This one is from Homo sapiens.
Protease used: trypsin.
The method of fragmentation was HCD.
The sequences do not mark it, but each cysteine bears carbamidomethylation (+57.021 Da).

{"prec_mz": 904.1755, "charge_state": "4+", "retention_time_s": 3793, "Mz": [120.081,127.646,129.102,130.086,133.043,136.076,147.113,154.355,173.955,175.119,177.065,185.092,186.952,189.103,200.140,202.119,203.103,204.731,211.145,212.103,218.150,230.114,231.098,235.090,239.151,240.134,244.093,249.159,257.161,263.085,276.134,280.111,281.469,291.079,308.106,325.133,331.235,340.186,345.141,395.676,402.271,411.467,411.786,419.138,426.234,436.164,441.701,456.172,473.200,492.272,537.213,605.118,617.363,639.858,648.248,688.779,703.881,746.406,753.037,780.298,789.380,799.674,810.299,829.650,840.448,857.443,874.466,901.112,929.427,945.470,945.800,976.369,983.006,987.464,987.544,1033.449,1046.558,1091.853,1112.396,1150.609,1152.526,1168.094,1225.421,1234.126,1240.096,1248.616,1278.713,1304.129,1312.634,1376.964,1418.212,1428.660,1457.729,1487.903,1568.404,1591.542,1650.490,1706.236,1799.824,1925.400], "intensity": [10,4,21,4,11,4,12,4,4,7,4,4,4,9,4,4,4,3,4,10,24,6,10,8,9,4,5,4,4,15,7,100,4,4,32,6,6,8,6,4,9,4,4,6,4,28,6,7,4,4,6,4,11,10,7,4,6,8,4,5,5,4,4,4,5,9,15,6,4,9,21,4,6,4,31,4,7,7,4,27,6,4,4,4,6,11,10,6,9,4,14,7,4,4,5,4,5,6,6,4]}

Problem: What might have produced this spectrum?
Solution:
* CFQTENPLECQDKGEEELQKYIQESQALAK (very strong)

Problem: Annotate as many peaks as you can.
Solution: a2 (280.111); b2 (308.106); y9 (987.544); b3 (436.164); y10 (1150.609); y2 (218.150); y1-H2O (129.102); y24^3+ 13C (945.800); y8 (874.466); y1 (147.113); a1 (133.043); y6 (617.363); y11^2+ (639.858); y11 (1278.713); Imm-F (120.081); internal NP (212.103); internal TE (231.098); y4 (402.271); y8-NH3 (857.443); y22^2+ (1312.634); y24^3+ (945.470); internal PLE (340.186); y7 (746.406); b5-H2O (648.248); y18^2+ (1046.558); internal FQ (276.134); y12^2+ (703.881); internal QT (230.114); internal TEN (345.141); y3 (331.235); y22-NH3^2+ (1304.129); b3-NH3 (419.138); b4 (537.213); internal EN (244.093); b6 (780.298); internal QT-CO (202.119); y20^2+ (1168.094); Imm-Y (136.076); internal TE-CO (203.103); y1-NH3 (130.086); y2-H2O (200.140); internal PL (211.145); internal QTEN (473.200); internal QK (257.161)

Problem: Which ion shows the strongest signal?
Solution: The ion observed at m/z 280.111 is a2. It represents the first 2 residues (CF), charge 1+, minus CO.

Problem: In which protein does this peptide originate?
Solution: Alpha-fetoprotein (AFP, P02771), residues 384 to 413.